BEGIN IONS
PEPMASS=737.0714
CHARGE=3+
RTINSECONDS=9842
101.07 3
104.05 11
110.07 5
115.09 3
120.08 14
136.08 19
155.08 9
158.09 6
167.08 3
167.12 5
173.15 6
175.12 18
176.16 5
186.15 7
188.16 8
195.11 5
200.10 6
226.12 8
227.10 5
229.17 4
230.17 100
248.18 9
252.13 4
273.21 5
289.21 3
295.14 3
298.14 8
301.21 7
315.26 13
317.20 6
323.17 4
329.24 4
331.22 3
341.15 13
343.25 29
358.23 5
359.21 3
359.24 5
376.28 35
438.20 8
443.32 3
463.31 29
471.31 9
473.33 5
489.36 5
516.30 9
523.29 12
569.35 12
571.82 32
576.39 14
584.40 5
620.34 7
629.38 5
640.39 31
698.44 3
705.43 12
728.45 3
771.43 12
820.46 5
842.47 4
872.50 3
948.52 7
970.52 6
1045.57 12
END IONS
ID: [+229.1629]-IPEAMAQPPPGADELSK[+229.1629]
Confidence: firm
Formula: C92[13C]8H163N21[15N]2O30S
Calculated monoisotopic mass: 2208.1866 Da
Matched intensity: 69%
Bonds covered: 14 of 16
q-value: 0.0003
Neutral mass: 2208.192 Da
Order taken from the database: P2-E3, G11-A12
Labelled peaks:
230.17,whole tag
376.28,y1
571.82,y9++
640.39,b4
463.31,y2
343.25,b1
576.39,y3
341.15,internal-PGAD
315.26,a1
569.35,b3
771.43,b5
705.43,y4
523.29,y8++
1045.57,y8
104.05,immonium M
155.08,internal-PG
438.20,internal-PPGAD
298.14,internal-PEA
226.12,internal-QP
620.34,y10++
948.52,y7
200.10,internal-AQ
970.52,b7
195.11,internal-PP
227.10,internal-PE
167.12,internal-PP-CO
820.46,y5
842.47,b6
252.13,internal-PPG
323.17,internal-QPP
101.07,immonium Q
Another precursor seems to contribute: [+229.1629]-SAQLVSGLEALR (2+), giving y1 175.12, y3 359.24, b3 516.30, b4 629.38, b5 728.45, b7 872.50

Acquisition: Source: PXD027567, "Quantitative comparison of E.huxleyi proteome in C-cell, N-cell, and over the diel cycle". The biological material was derived from Emiliania huxleyi. Cleavage enzyme: trypsin. Data were collected with HCD fragmentation on Q Exactive HF.